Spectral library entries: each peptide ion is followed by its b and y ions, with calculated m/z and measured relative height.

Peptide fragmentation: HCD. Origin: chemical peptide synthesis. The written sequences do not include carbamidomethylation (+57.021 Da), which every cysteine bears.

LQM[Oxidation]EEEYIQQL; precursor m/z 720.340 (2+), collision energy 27
BEGIN PEAKS
(132.102 80) (y1)
(242.150 729) (b2)
(260.160 529) (y2)
(388.219 270) (y3)
(389.185 50) (b3)
(501.303 50) (y4)
(518.228 110) (b4)
(647.271 150) (b5)
(664.366 50) (y5)
(776.313 440) (b6)
(939.376 999) (b7)
(1052.460 480) (b8)
(1180.519 160) (b9)
END PEAKS

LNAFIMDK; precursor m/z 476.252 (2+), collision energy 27
BEGIN PEAKS
(147.113 100) (y1)
(228.134 480) (b2)
(262.140 210) (y2)
(299.171 130) (b3)
(393.180 350) (y3)
(446.240 70) (b4)
(506.264 490) (y4)
(653.333 390) (y5)
(724.370 999) (y6)
(838.413 649) (y7)
END PEAKS

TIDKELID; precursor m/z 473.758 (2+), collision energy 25
BEGIN PEAKS
(134.045 230) (y1)
(215.139 360) (b2)
(247.129 100) (y2)
(330.166 20) (b3)
(350.697 60) (b6^2+)
(407.239 110) (b7^2+)
(423.234 30) (y7^2+)
(458.261 60) (b4)
(489.255 10) (y4)
(587.304 30) (b5)
(617.350 40) (y5)
(700.388 559) (b6)
(732.377 999) (y6)
(813.472 200) (b7)
(845.461 40) (y7)
END PEAKS

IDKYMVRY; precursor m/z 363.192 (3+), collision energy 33
BEGIN PEAKS
(182.081 40) (y1)
(338.182 100) (y2)
(430.228 50) (y6^2+)
(437.251 230) (y3)
(487.742 20) (y7^2+)
(520.277 20) (b4)
(568.291 959) (y4)
(731.354 999) (y5)
END PEAKS

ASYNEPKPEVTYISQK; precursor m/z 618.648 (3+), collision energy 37
BEGIN PEAKS
(147.113 382) (y1)
(159.076 323) (b2)
(275.171 176) (y2)
(362.203 999) (y3)
(436.183 29) (b4)
(475.287 500) (y4)
(532.785 206) (y9^2+)
(565.225 59) (b5)
(596.832 88) (y10^2+)
(638.351 353) (y5)
(645.359 118) (y11^2+)
(739.398 382) (y6)
(766.901 88) (y13^2+)
(790.386 29) (b14^2+)
(838.467 176) (y7)
(848.433 59) (y14^2+)
(967.509 88) (y8)
(1064.562 852) (y9)
(1192.657 29) (y10)
(1289.710 118) (y11)
END PEAKS

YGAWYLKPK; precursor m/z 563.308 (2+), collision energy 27
BEGIN PEAKS
(147.113 133) (y1)
(221.092 733) (b2)
(244.166 599) (y2)
(292.129 533) (b3)
(372.261 266) (y3)
(417.747 133) (y6^2+)
(453.266 400) (y7^2+)
(478.208 266) (b4)
(481.777 466) (y8^2+)
(485.345 400) (y4)
(641.272 133) (b5)
(648.408 999) (y5)
(754.356 200) (b6)
(834.487 799) (y6)
(905.524 333) (y7)
(962.546 466) (y8)
END PEAKS